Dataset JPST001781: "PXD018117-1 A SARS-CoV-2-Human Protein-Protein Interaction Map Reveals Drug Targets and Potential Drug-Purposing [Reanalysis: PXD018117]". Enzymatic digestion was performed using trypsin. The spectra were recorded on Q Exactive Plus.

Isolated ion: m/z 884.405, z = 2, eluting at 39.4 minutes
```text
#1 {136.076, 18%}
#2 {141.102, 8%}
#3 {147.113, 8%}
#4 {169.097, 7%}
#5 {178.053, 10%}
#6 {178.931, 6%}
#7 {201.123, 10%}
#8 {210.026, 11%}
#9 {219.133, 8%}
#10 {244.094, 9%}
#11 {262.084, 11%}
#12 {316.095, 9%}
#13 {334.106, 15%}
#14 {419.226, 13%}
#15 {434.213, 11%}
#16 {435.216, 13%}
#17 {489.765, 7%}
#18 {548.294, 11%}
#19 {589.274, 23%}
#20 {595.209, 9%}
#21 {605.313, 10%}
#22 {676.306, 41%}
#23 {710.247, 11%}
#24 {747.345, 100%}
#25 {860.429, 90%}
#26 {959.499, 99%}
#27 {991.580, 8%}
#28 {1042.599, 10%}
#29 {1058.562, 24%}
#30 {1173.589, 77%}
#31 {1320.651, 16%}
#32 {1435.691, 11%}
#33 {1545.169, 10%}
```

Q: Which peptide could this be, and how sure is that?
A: GEM[+15.9949]NFDVVIASPDAMR, probability 99%

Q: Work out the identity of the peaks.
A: int M[+15.9949]N = 262.084; b3-H2O = 316.095; b3 = 334.106; y5 = 589.274; b5 = 595.209; y6 = 676.306; b6 = 710.247; y7 = 747.345; y8 = 860.429; y9 = 959.499; y10 = 1058.562; y11 = 1173.589; y12 = 1320.651

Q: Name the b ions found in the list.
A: b3, b5 and b6.